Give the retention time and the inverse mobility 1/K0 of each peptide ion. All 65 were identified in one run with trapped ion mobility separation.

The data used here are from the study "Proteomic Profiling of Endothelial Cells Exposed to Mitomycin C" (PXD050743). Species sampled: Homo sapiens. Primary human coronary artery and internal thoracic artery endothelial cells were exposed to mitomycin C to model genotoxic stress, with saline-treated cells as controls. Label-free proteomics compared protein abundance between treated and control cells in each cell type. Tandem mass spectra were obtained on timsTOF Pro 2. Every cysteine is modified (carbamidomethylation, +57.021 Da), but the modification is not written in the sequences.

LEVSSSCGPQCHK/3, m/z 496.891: 8.6 min, 1/K0 0.749
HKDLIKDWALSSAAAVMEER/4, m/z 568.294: 46.5 min, 1/K0 0.889
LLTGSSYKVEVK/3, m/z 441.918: 19.1 min, 1/K0 0.788
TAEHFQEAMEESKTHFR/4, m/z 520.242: 16.6 min, 1/K0 0.798
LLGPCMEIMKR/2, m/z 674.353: 31.1 min, 1/K0 0.991
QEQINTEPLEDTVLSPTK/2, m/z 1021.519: 38.6 min, 1/K0 1.174
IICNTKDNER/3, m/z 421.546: 6.0 min, 1/K0 0.739
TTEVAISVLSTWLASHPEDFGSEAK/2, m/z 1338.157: 60.1 min, 1/K0 1.503
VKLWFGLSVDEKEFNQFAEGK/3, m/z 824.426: 54.6 min, 1/K0 1.015
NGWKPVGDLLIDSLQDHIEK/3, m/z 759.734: 53.4 min, 1/K0 1.043
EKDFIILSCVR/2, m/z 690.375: 35.7 min, 1/K0 1.003
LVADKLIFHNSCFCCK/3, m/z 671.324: 31.9 min, 1/K0 0.883
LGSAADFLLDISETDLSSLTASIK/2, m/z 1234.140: 64.0 min, 1/K0 1.341
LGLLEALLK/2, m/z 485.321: 58.8 min, 1/K0 0.821
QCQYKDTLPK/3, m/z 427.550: 9.8 min, 1/K0 0.788
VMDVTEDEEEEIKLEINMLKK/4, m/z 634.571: 49.3 min, 1/K0 0.889
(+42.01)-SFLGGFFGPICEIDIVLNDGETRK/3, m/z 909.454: 64.2 min, 1/K0 1.084
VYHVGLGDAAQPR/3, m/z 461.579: 16.7 min, 1/K0 0.760
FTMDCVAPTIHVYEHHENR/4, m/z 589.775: 27.9 min, 1/K0 0.867
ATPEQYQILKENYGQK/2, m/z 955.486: 22.2 min, 1/K0 1.161
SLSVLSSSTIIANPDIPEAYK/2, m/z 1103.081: 51.5 min, 1/K0 1.355
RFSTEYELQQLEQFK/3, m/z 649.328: 42.8 min, 1/K0 0.925
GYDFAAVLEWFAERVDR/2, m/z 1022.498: 63.2 min, 1/K0 1.258
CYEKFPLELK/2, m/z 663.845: 31.6 min, 1/K0 1.011
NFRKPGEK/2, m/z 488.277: 5.5 min, 1/K0 0.834
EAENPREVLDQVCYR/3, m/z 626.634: 28.8 min, 1/K0 0.855
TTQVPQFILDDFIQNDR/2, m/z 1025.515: 58.8 min, 1/K0 1.176
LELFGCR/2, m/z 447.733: 29.4 min, 1/K0 0.795
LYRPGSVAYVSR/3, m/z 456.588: 16.9 min, 1/K0 0.763
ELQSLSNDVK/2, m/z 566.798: 15.7 min, 1/K0 0.910
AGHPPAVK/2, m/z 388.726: 5.6 min, 1/K0 0.781
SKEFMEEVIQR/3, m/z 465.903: 24.9 min, 1/K0 0.760
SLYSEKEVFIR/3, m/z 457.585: 26.0 min, 1/K0 0.772
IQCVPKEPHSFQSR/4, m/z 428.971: 11.8 min, 1/K0 0.771
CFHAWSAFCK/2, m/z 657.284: 26.4 min, 1/K0 0.954
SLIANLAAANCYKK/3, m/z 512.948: 29.0 min, 1/K0 0.841
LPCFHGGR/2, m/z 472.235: 12.0 min, 1/K0 0.811
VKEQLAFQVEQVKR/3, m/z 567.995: 20.6 min, 1/K0 0.829
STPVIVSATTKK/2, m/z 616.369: 12.9 min, 1/K0 0.945
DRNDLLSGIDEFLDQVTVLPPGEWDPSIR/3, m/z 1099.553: 63.9 min, 1/K0 1.071
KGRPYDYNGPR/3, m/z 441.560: 7.7 min, 1/K0 0.761
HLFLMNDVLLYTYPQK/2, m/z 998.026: 55.9 min, 1/K0 1.192
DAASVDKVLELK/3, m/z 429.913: 31.4 min, 1/K0 0.719
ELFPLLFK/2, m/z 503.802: 59.0 min, 1/K0 0.846
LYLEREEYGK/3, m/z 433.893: 14.8 min, 1/K0 0.762
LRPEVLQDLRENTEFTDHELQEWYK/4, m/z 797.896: 49.9 min, 1/K0 0.980
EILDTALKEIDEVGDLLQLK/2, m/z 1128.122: 63.4 min, 1/K0 1.284
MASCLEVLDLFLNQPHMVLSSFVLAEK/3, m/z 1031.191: 64.0 min, 1/K0 1.053
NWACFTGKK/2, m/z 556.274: 15.6 min, 1/K0 0.888
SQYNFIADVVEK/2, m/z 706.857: 42.4 min, 1/K0 0.985
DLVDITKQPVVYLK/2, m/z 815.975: 45.3 min, 1/K0 1.098
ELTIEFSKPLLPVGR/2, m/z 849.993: 50.4 min, 1/K0 1.148
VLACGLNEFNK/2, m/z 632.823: 25.9 min, 1/K0 0.946
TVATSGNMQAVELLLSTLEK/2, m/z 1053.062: 62.3 min, 1/K0 1.213
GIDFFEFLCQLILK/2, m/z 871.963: 64.4 min, 1/K0 1.088
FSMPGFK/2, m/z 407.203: 32.5 min, 1/K0 0.733
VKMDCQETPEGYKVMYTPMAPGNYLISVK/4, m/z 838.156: 47.5 min, 1/K0 1.042
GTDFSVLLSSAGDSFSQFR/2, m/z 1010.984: 58.6 min, 1/K0 1.169
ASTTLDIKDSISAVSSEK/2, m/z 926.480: 32.1 min, 1/K0 1.190
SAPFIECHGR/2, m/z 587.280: 12.9 min, 1/K0 0.891
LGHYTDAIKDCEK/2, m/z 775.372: 11.4 min, 1/K0 1.072
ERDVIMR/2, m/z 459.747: 9.0 min, 1/K0 0.803
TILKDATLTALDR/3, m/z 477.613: 31.6 min, 1/K0 0.802
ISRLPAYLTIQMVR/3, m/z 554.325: 45.6 min, 1/K0 0.819
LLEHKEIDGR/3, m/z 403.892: 8.6 min, 1/K0 0.758